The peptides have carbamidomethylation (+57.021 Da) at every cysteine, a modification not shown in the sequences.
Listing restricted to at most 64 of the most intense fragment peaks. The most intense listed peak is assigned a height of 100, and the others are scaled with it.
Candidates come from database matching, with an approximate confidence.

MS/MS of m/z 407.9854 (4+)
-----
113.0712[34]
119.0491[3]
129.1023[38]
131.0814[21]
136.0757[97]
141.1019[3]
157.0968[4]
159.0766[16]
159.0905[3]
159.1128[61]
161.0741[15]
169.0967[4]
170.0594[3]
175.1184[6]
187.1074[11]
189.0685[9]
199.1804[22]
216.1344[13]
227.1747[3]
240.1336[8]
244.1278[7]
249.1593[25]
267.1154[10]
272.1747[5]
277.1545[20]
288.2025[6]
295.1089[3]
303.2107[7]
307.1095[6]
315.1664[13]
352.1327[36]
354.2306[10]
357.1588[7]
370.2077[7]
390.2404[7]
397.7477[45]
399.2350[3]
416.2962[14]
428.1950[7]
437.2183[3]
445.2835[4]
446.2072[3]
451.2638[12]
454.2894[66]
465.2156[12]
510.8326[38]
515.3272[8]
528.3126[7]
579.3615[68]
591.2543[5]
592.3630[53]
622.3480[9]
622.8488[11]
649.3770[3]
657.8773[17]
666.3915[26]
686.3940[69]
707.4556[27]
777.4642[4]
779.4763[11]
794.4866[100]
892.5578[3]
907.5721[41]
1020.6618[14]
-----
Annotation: 303.2107: y2; 416.2962: y3; 579.3615: y4; 707.4556: y5; 354.2306: y5^2+; 794.4866: y6; 397.7477: y6^2+; 907.5721: y7; 454.2894: y7^2+; 1020.6618: y8; 510.8326: y8^2+; 592.3630: y9^2+; 657.8773: y10^2+; 686.3940: y11^2+; 159.0766: b2; 315.1664: b4; 446.2072: b5; 129.1023: y1-H2O; 777.4642: y6-NH3; 445.2835: y7-H2O^2+; 649.3770: y10-NH3^2+; 240.1336: b3-H2O; 428.1950: b5-H2O; 591.2543: b6-H2O; 131.0814: a2; 157.0968: int VG; 159.1128: int SV-CO; 161.0741: int GM-CO; 169.0967: int SV-H2O; 187.1074: int SV; 189.0685: int GM; 199.1804: int LI-CO; 216.1344: int SK; 227.1747: int LI; 244.1278: int SVG; 249.1593: int YL-CO; 267.1154: int MY-CO; 277.1545: int YL; 295.1089: int MY; 352.1327: int GMY; 390.2404: int YLI; 465.2156: int GMYL; 136.0757: imm Y
Sequence: ASVGMYLISKYIRK
Match confidence: 0.99
Formula: C75H125N19O19S
Calculated mass: 1627.9120 Da
Share of listed intensity explained: 86%
From protein: Asparagine synthetase [glutamine-hydrolyzing] (ASNS, P08243)
Protein positions: 341-354
Precursor neutral mass: 1627.912 Da
Residues whose order the peaks leave open: A1-S2, R13-K14

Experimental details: Origin (species): Homo sapiens. Cleaved with trypsin. Peptide fragmentation: HCD.